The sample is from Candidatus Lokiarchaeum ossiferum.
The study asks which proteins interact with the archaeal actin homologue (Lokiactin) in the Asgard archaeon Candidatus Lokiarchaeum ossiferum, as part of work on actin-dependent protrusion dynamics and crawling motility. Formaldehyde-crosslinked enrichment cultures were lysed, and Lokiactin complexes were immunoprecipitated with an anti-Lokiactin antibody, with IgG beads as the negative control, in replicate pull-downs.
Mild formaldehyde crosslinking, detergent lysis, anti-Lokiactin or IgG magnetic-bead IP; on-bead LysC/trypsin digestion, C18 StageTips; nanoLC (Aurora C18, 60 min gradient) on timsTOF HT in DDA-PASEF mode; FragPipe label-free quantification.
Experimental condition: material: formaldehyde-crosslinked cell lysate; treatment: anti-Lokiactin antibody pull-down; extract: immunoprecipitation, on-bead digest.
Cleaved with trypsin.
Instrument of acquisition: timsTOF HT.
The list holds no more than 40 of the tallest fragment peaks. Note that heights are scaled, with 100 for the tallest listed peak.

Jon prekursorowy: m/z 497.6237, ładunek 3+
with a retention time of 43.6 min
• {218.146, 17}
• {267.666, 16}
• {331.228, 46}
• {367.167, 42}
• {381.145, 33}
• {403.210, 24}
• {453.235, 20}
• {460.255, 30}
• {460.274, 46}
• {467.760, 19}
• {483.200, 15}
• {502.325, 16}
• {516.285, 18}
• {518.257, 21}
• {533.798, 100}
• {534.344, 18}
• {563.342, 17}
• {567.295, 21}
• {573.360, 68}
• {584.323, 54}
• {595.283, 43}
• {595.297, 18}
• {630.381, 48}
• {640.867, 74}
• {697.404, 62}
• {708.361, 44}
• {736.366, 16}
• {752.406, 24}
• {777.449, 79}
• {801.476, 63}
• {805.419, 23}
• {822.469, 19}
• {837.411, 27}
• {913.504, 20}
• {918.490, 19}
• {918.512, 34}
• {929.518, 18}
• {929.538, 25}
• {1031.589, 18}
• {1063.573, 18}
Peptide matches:
- PIITHQDLIELAK: 99%
Formula: C68H115N17O20; Monoisotopic mass: 1489.8504 Da; Organism: Candidatus Lokiarchaeum; Observed mass: 1489.849 Da; Order not fixed by the main ion series: A12-K13
Fragment assignments:
• {218.146, 17} [y2+]
• {267.666, 16} [?]
• {331.228, 46} [y3+]
• {367.167, 42} [?]
• {381.145, 33} [?]
• {403.210, 24} [b7++]
• {453.235, 20} [?]
• {460.255, 30} [?]
• {460.274, 46} [y4+]
• {467.760, 19} [?]
• {483.200, 15} [?]
• {502.325, 16} [?]
• {516.285, 18} [?]
• {518.257, 21} [?]
• {533.798, 100} [y9++]
• {534.344, 18} [?]
• {563.342, 17} [?]
• {567.295, 21} [?]
• {573.360, 68} [y5+]
• {584.323, 54} [y10++]
• {595.283, 43} [?]
• {595.297, 18} [?]
• {630.381, 48} [?]
• {640.867, 74} [y11++]
• {697.404, 62} [y12++]
• {708.361, 44} [?]
• {736.366, 16} [?]
• {752.406, 24} [?]
• {777.449, 79} [?]
• {801.476, 63} [y7+]
• {805.419, 23} [b7+]
• {822.469, 19} [?]
• {837.411, 27} [?]
• {913.504, 20} [?]
• {918.490, 19} [?]
• {918.512, 34} [b8+]
• {929.518, 18} [?]
• {929.538, 25} [y8+]
• {1031.589, 18} [b9+]
• {1063.573, 18} [?]